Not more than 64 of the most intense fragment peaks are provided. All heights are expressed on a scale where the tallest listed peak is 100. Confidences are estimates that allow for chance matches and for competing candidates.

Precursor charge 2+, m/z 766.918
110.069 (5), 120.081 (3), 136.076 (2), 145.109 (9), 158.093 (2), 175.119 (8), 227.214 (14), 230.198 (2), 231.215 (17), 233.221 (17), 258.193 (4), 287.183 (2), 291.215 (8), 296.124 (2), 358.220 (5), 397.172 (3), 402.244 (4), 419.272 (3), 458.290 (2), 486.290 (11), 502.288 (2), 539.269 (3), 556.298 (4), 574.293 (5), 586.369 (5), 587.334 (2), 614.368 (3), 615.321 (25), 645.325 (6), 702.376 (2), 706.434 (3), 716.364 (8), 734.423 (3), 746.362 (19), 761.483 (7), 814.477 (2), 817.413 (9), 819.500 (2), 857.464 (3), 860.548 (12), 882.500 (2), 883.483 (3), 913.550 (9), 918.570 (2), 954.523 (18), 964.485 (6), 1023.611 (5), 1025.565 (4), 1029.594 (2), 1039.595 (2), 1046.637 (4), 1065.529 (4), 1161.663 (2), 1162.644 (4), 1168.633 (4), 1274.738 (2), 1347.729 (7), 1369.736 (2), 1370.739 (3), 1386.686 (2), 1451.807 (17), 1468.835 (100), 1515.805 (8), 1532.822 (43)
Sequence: [+144.1021]-RGM[+15.9949]DVVEAILNR, high
Backbone bonds with an ion: 5 of 11 | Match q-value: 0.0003 | Residues the ladder does not order: R1-D4, V6-E7, A8-I9, L10-N11
Peak assignments: y1 +R (175.119), y3 +LN (402.244), y5 +AI (586.369), y7 +VE (814.477), y8 +V (913.550), y1-NH3 (158.093), y11-CH4SO (1168.633), b4-CH4SO (556.298), tag ion (145.109)
Apparently also in the isolation window: [+144.1021]-AAAQEMPSETATFTAAAEQAR (3+), giving b2 (287.183), b3 (358.220), y5 (574.293), b5 (615.321), y7 (716.364), b6 (746.362), y8 (817.413), y9 (964.485), y10 (1065.529)

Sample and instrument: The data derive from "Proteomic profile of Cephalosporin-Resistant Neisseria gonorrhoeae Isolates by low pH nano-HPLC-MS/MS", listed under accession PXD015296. The origin of the sample is Neisseria gonorrhoeae. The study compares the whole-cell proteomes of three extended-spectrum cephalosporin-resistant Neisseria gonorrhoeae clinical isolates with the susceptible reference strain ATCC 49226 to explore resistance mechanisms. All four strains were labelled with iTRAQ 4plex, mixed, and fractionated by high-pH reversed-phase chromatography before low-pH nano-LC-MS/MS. Sample conditions: material: cells; medium: GC agar; time: 20 h growth; extract: whole-cell lysate, tryptic peptides; itraq channels: reference strain ATCC 49226 (114) and three cephalosporin-resistant clinical isolates (115, 116, 117). Proteins were digested with trypsin. Spectra from Q Exactive.